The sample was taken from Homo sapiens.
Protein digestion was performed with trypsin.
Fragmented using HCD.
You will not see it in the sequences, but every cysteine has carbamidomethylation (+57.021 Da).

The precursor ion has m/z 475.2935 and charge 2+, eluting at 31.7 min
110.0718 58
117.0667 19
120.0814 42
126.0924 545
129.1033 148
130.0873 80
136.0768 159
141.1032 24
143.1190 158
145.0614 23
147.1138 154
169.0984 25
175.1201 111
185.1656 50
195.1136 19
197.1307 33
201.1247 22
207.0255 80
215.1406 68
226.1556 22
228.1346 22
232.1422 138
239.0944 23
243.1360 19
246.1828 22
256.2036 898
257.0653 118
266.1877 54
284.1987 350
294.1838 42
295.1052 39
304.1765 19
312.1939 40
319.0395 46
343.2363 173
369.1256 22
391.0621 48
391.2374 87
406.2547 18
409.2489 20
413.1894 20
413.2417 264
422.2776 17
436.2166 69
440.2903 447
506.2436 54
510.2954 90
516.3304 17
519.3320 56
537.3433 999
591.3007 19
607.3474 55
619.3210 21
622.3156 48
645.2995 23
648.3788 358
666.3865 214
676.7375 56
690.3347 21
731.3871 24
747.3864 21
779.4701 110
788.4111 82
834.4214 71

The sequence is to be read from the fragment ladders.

From precursor m/z 475.2935 and charge 2+, the neutral mass comes to 948.572 Da.

y series (read from the C-terminus; start 19.018, water plus a proton):
y1 147.1138: +128.0960 = K
y2 246.1828: +99.0690 = V
y3 343.2363: +97.0535 = P
y4 440.2903: +97.0540 = P
y5 537.3433: +97.0530 = P
y6 666.3865: +129.0432 = E
y7 779.4701: +113.0836 = L/I
From the last y ion up to MH+: 170.11 = possibly A + V, or G + L/I (order not shown)

In the b series, reading runs from the N-terminus and begins at a proton (1.007):
b? 284.1987: +283.1914 = residues left unassigned
b? 413.2417: +129.0430 = E
b? 510.2954: +97.0537 = P
b? 607.3474: +97.0520 = P
Delta mass, final b ion to full peptide (MH+ minus water): 324.22 = residues left unassigned

Sequence with mass gaps: [gap 170.11]LEPPPVK. Mass does not tell L from I, so L stands for either.

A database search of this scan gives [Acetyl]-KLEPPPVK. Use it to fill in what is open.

170.11 Da is [Acetyl]-K, whose residues add up to 170.106.
Total: 948.564 Da calculated, 948.572 Da from the precursor.

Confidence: 0.95
Interpreted peaks: 147.1138 = y1; 246.1828 = y2; 343.2363 = y3; 440.2903 = y4; 537.3433 = y5; 666.3865 = y6; 779.4701 = y7; 284.1987 = b2; 413.2417 = b3; 510.2954 = b4; 607.3474 = b5; 304.1765 = b5²⁺; 129.1033 = y1-H2O; 130.0873 = y1-NH3; 422.2776 = y4-H2O; 648.3788 = y6-H2O; 266.1877 = b2-H2O; 143.1190 = a1; 256.2036 = a2; 195.1136 = PP internal; 197.1307 = PV internal; 215.1406 = LE-CO internal; 243.1360 = LE internal; 294.1838 = PPV internal; 391.2374 = PPPV internal